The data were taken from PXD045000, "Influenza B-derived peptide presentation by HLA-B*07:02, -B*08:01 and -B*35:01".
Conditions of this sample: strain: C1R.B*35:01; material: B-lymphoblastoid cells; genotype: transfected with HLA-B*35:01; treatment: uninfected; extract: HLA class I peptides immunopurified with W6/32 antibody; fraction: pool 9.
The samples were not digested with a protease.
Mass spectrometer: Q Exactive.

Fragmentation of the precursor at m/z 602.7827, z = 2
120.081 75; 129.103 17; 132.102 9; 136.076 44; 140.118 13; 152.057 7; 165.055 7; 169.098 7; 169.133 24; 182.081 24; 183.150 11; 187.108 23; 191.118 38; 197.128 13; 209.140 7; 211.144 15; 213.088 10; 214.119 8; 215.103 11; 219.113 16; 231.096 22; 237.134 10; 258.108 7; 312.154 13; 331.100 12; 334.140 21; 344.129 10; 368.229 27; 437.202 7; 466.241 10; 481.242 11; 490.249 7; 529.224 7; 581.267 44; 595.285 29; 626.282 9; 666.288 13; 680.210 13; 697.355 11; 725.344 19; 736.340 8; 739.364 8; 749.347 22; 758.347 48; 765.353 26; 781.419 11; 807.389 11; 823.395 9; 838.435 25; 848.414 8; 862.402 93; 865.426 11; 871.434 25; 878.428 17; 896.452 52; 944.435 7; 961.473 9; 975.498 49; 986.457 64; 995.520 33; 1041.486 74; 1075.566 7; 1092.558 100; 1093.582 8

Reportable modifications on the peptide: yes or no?
No, there is none to report.

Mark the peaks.
120.081 immonium F, 136.076 immonium Y, 182.081 y(1), 191.118 a(2), 219.113 b(2), 334.140 b(3), 466.241 y(3), 595.285 y(4), 758.347 y(5), 871.434 y(6), 986.457 y(7)

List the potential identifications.
AFDLYEQRY (fairly high)
Probably co-isolated: IPVDENAVHVL, charge 2, m/z 603.33; its peaks: 132.102 y(1), 211.144 b(2), 368.229 y(3), 739.364 b(7), 781.419 y(7), 838.435 b(8), 896.452 y(8), 995.520 y(9)